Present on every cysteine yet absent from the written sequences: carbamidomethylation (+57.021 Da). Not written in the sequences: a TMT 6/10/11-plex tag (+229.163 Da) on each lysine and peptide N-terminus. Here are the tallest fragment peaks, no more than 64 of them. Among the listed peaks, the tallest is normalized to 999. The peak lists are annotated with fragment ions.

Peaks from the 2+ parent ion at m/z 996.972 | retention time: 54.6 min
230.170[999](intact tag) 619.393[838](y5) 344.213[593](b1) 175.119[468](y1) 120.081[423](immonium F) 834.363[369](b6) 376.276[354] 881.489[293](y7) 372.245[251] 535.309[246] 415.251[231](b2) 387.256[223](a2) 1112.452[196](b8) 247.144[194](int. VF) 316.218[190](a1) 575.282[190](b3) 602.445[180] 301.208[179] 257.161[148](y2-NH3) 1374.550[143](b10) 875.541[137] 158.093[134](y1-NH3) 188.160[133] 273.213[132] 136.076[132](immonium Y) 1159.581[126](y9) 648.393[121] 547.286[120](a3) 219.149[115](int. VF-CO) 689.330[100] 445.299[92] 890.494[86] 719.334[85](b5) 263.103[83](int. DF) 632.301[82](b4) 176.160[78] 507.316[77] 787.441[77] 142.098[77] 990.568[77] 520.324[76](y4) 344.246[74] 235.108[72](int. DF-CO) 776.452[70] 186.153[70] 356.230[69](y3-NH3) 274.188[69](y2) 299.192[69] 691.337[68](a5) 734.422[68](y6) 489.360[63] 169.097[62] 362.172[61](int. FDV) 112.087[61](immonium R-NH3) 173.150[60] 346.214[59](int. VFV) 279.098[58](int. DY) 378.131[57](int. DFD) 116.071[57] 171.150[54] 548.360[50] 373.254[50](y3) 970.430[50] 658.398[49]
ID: NACGSDYDFDVFVVR
How sure: 0.99
Mods: only the fixed ones | Share of listed intensity explained: 70% | Bonds covered: 13 of 14 | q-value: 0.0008 | Organism: Mus musculus | Measured neutral mass: 1991.929 Da

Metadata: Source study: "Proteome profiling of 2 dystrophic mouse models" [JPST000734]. Sample: Mus musculus. Cleaved with trypsin. The measurements used Q Exactive as the mass spectrometer and HCD for fragmentation.